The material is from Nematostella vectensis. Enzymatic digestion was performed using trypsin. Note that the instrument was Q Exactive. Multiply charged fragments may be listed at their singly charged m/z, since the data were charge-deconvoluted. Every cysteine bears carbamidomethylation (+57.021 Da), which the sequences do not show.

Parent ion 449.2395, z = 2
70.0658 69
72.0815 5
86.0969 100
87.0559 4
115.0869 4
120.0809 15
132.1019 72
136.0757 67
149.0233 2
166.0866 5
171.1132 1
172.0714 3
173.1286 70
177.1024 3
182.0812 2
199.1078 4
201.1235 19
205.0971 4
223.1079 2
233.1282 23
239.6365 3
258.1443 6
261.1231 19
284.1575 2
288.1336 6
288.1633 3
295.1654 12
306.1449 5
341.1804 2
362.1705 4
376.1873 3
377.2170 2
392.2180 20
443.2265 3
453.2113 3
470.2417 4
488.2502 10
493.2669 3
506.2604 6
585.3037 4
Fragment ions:
- Imm-L/I, 86.0969
- y1, 132.1019
- a2, 173.1286
- Imm-P, 70.0658
- Imm-Y, 136.0757
- internal PY-CO, 233.1282
- y3, 392.2180
- internal PY, 261.1231
- b2, 201.1235
- Imm-F, 120.0809
- y2, 295.1654
- b5-H2O, 488.2502
- b3, 258.1443
- b5, 506.2604
- internal GFT-H2O, 288.1336
- internal GFT, 306.1449
- b6-H2O, 585.3037
- internal GF, 205.0971
- internal TP, 199.1078
- internal TPY, 362.1705
- internal GF-CO, 177.1024
- y4, 493.2669
- internal LG, 171.1132
Peptide call: SLGFTPYL (prob. 0.99)
Molecular formula: C44H64N8O12
Theoretical neutral mass: 896.4644 Da
Mass error: +0.1 ppm
Backbone bonds with an ion: 6 of 7
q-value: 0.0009
Peptide ends: one end was not made by the enzyme